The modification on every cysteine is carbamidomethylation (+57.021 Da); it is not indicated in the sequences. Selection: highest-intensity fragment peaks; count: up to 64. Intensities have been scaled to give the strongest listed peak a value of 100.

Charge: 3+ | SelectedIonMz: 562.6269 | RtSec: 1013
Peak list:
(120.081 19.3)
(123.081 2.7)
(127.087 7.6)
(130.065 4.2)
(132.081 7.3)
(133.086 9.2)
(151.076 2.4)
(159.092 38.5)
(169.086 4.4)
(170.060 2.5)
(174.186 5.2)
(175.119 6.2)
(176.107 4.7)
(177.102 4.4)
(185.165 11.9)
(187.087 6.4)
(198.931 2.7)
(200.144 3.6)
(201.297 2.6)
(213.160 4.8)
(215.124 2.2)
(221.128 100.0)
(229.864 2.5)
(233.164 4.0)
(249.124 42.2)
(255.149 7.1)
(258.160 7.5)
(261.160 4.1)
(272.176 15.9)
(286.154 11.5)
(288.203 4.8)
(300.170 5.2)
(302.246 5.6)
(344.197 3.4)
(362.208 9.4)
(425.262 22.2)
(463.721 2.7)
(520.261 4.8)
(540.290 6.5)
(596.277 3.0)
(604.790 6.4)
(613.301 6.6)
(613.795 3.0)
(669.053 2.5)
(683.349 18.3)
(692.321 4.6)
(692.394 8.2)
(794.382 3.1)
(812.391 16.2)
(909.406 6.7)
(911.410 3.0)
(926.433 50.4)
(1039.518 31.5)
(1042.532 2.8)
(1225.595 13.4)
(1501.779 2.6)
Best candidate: TFLVWINEE(+14.02)DHLR
Match confidence: high, 90%
Modifications: methylation on E9
Molecular formula: C78H116N20O22
Calculated mass: 1684.8573 Da
Matched intensity: 80%
Cleavages seen: 11 of 12
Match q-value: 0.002
Neutral mass: 1684.859 Da
Residues whose order the peaks leave open: T1-F2
Ion assignments: {"imm. F": 120.08, "imm. W": 159.09, "y1": 175.12, "int(LV-28)": 185.17, "int(LV)": 213.16, "a2": 221.13, "int(FL-28)": 233.16, "b2": 249.12, "int(VW-28)": 258.16, "int(FL)": 261.16, "int(WI-28)": 272.18, "int(VW)": 286.15, "y2": 288.20, "int(WI)": 300.17, "b3-18": 344.20, "b3": 362.21, "y3": 425.26, "y7^2": 463.72, "y8^2": 520.26, "y4": 540.29, "y9-17^2": 604.79, "y9^2": 613.30, "y5": 683.35, "y6-18": 794.38, "y6": 812.39, "y7-17": 909.41, "y7": 926.43, "y8": 1039.52, "y9": 1225.60}

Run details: The digest was prepared with trypsin. The experiment used Orbitrap Exploris 240 as its mass spectrometer.